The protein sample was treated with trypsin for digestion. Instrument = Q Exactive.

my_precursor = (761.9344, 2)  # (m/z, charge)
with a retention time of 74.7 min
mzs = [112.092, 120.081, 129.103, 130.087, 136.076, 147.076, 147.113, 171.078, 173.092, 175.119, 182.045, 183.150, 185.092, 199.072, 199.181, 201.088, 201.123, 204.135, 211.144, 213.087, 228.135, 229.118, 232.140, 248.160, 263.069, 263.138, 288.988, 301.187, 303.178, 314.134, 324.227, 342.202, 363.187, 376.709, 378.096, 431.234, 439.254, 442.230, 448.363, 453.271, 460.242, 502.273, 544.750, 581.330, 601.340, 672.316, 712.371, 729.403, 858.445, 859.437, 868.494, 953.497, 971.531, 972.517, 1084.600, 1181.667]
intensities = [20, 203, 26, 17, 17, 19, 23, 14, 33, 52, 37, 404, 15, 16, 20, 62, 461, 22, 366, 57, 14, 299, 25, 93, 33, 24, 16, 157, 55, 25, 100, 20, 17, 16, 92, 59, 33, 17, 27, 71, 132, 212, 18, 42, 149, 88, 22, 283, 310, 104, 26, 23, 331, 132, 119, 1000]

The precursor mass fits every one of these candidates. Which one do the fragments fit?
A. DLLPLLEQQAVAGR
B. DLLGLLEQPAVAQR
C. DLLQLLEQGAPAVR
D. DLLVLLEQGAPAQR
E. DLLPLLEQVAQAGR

Answer: E

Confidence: confident, 99%
Matched peaks: 175.119 (y1); 183.150 (internal LP-28); 201.123 (a2); 211.144 (internal LP); 228.135 (internal QV); 229.118 (b2); 232.140 (y2); 303.178 (y3); 324.227 (internal LLP); 342.202 (b3); 431.234 (y4); 439.254 (b4); 453.271 (internal PLLE); 502.273 (y5); 581.330 (internal PLLEQ); 601.340 (y6); 712.371 (y7-17); 729.403 (y7); 858.445 (y8); 971.531 (y9); 1084.600 (y10); 1181.667 (y11)